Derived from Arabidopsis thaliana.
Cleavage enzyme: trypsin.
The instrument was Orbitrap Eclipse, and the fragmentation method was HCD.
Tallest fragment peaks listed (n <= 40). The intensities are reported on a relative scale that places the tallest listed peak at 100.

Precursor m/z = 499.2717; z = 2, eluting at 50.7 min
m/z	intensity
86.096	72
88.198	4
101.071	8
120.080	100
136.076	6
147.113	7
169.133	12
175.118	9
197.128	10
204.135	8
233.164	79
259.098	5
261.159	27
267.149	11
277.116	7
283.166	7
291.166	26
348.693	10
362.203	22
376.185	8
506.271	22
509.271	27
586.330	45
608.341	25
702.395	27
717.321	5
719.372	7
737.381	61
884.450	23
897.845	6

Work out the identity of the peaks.
86.096 = L/I immonium; 120.080 = F immonium; 147.113 = y1; 204.135 = y2; 233.164 = a2; 261.159 = b2; 277.116 = FE internal; 291.166 = y3; 362.203 = y4; 376.185 = FEV internal; 509.271 = y5; 608.341 = y6; 719.372 = y7-18; 737.381 = y7; 884.450 = y8

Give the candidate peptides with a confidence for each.
LFEVFASGK
Match probability: 0.99

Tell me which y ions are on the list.
y1, y2, y3, y4, y5, y6, y7 and y8.